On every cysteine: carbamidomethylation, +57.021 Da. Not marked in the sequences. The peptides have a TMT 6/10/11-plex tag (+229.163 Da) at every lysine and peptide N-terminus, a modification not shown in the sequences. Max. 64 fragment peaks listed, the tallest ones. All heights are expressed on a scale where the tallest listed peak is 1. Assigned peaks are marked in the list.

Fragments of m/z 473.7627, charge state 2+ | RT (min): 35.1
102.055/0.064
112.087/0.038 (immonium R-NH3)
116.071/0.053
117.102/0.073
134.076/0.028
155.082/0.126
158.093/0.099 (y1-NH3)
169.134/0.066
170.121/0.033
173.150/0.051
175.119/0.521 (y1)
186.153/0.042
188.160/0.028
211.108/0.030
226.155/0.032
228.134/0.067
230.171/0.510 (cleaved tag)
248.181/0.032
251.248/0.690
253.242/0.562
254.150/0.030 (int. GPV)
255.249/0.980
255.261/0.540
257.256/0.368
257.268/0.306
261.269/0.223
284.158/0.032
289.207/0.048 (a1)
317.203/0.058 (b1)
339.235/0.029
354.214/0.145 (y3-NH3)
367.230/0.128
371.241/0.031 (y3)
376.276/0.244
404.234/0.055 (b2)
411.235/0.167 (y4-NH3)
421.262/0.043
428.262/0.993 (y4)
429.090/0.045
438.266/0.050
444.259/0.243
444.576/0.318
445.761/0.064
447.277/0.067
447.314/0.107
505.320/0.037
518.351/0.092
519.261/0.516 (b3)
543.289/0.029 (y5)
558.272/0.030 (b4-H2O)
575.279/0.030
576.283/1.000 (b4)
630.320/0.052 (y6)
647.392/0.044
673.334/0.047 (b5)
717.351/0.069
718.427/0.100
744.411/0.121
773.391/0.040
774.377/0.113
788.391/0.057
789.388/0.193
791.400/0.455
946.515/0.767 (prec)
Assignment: SSDGPVR
How sure: firm
Theoretical neutral mass: 945.5082 Da
Precursor error: +2.7 ppm
Explained intensity: 42%
Source protein: G1 to S phase transition 1 (GSPT1, A0A3Q2C9P2)
Protein positions: 384-390
Order not shown by the fragments: none

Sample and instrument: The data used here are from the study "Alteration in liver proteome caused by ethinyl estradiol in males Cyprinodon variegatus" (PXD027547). The sample derives from Cyprinodon variegatus. Sample details: run type: fraction series; material: liver; sex: male; TMT mix: 5 ethinyl estradiol 100 ng/L pools and 5 solvent control (DMSO) pools; time: 7 days exposure. Proteins were digested with trypsin. Spectra from LTQ Orbitrap Elite.